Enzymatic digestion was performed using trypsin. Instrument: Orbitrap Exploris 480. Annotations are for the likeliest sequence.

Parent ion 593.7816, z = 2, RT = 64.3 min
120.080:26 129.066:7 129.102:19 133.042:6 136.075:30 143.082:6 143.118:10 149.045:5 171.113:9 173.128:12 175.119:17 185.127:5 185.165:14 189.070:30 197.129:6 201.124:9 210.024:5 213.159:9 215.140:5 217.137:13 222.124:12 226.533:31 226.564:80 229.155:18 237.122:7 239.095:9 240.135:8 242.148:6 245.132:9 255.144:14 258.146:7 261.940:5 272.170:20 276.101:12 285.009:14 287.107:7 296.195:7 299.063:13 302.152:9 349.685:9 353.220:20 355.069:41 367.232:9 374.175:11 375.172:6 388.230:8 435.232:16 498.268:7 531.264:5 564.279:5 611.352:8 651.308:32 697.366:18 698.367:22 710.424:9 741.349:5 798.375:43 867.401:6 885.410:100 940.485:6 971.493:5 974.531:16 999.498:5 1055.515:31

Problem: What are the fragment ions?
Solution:
175.119 y1+ +R
272.170 y2+ +P
435.232 y3+ +Y
564.279 y4+ +E
651.308 y5+ +S
798.375 y6+ +F
885.410 y7+ +S
1055.515 y9+ +GI
189.070 b2+ +MG
302.152 b3+ +I
255.144 y2-NH3+
867.401 y7-H2O+
240.135 int GIS-H2O
258.146 int GIS
120.080 immonium F
136.075 immonium Y

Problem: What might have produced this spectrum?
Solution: MGISFSEYPR
Assignment confidence: secure

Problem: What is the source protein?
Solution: ABC transporter permease (CBS1_04835, A0ABX5QSH0), residues 154 to 163.

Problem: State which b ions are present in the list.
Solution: b2 and b3.

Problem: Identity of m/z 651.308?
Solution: The m/z 651.308 peak is y5+, meaning the last 5 residues (SEYPR), charge 1+.

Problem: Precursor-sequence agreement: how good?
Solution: From the calculated m/z, 593.7817, an error of -0.2 ppm follows.